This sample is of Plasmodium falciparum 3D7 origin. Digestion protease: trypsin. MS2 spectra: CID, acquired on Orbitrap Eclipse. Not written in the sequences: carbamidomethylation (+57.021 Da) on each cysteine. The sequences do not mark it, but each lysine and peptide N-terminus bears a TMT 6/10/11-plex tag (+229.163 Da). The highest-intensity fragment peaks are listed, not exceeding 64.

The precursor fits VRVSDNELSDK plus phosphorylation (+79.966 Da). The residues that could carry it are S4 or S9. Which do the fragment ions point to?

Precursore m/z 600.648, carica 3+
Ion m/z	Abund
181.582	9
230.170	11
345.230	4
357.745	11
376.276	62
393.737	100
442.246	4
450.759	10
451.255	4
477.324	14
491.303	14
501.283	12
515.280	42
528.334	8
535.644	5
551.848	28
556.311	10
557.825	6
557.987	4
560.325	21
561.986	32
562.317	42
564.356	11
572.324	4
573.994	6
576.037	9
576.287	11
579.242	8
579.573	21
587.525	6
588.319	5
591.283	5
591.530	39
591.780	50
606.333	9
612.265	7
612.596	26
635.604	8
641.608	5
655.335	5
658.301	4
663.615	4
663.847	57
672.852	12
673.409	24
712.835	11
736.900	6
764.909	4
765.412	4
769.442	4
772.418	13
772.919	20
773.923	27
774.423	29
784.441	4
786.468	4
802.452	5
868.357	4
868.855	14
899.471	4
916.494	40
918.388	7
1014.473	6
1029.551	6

The modified site is S9, giving VRVSDNELS(+79.97)DK. Compatible with b5++ at 393.737, b6++ at 450.759 and b7++ at 515.280: S9. Not compatible: S4.

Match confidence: 99%
Marked peaks: 376.276: y1+; 491.303: y2+; 658.301: y3+; 1014.473: y6+; 786.468: b5+; 393.737: b5++; 450.759: b6++; 1029.551: b7+; 515.280: b7++; 712.835: b10++; 560.325: y3-H3PO4+; 673.409: y4-H3PO4+; 802.452: y5-H3PO4+; 916.494: y6-H3PO4+; 769.442: b5-NH3+; 442.246: b6-NH3++; 606.333: b9-H3PO4++; 663.847: b10-H3PO4++; 230.170: cleaved tag